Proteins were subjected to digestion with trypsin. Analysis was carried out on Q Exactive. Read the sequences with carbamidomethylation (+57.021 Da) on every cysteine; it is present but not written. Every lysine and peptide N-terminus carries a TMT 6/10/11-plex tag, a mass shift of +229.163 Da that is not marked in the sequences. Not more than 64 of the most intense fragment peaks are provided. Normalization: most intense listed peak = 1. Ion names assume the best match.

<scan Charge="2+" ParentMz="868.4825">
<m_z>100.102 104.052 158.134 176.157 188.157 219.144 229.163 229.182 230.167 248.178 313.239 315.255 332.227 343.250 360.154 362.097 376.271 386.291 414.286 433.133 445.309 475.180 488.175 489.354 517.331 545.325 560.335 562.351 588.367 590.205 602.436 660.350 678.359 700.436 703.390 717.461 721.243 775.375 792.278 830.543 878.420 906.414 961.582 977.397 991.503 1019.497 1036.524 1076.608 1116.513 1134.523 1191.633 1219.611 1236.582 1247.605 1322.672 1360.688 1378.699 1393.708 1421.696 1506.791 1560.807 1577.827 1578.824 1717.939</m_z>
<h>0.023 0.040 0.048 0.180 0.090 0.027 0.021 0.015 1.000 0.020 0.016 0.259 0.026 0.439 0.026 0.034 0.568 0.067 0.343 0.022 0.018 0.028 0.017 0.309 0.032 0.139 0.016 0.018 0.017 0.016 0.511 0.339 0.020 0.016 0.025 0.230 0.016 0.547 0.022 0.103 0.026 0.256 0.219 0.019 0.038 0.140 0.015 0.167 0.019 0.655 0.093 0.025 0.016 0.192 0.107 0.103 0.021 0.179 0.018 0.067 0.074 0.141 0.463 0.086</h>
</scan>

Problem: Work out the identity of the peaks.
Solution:
  376.27 y(1)
  489.35 y(2)
  602.44 y(3)
  717.46 y(4)
  830.54 y(5)
  961.58 y(6)
  1076.61 y(7)
  1191.63 y(8)
  1322.67 y(9)
  1393.71 y(10)
  343.25 b(1)
  414.29 b(2)
  545.33 b(3)
  660.35 b(4)
  775.38 b(5)
  906.41 b(6)
  1019.50 b(7)
  1134.52 b(8)
  1247.61 b(9)
  1360.69 b(10)
  700.44 y(4)-NH3
  1116.51 b(8)-H2O
  315.26 a(1)
  386.29 a(2)
  517.33 a(3)
  878.42 a(6)
  991.50 a(7)
  1219.61 a(9)
  360.15 DMI internal
  362.10 MDD internal
  433.13 AMDD internal
  475.18 DDMI internal
  104.05 imm(M)
  230.17 cleaved tag

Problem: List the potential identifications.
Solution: {"LAMDDMIDILK": 0.99}